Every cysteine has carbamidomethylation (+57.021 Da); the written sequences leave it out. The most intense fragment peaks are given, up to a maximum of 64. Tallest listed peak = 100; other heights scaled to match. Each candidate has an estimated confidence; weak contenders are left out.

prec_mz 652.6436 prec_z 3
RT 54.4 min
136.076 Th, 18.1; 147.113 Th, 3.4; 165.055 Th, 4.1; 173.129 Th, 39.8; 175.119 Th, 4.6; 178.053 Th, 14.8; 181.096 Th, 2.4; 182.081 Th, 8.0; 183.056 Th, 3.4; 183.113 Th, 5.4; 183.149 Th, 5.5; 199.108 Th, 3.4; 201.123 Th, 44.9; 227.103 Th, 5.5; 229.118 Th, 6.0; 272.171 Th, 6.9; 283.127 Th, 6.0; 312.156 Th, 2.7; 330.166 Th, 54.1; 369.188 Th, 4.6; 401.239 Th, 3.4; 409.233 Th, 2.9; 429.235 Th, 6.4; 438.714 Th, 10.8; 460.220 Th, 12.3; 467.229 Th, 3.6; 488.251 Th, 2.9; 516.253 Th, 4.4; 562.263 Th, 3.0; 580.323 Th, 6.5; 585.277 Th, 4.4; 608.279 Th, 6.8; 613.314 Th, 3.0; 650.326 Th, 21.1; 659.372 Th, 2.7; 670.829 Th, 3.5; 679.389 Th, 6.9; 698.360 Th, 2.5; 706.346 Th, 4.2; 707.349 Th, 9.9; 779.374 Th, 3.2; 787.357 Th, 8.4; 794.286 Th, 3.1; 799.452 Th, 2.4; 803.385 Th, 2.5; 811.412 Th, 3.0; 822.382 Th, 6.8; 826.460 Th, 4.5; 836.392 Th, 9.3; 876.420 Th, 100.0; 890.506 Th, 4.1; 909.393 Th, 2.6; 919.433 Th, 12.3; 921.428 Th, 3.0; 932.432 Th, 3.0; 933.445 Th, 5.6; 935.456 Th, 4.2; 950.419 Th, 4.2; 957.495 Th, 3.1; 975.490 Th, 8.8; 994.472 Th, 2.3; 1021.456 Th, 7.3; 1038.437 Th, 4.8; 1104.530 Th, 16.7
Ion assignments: y1 +R (175.119); y5 (608.279); y6 +V (707.349); y7 +E (836.392); y8 +V (935.456); y10(2+) +YA (585.277); b7 (787.357); b8 +Y (950.419); b9 +A (1021.456); imm(Y) (136.076)
Top candidate: SRIEDADYAVEVSNMTR, highly likely
PTMs: none
Chemical formula: C80H130N24O31S
Intensity explained: 13%
Backbone bonds with an ion: 7 of 16
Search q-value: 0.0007
Measured neutral mass: 1954.909 Da
Order not shown by the fragments: S1-D7, S13-T16
Probable co-eluting peptide: TVEVPEPSFGSR, 2+, precursor 652.83. Ions: b2 (201.123); b3 (330.166); b4 (429.235); y6 (650.326); y8 (876.420); y9 (975.490); y10 (1104.530)

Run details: Enzyme: trypsin. The measurements used Q Exactive HF-X as the mass spectrometer and HCD for fragmentation.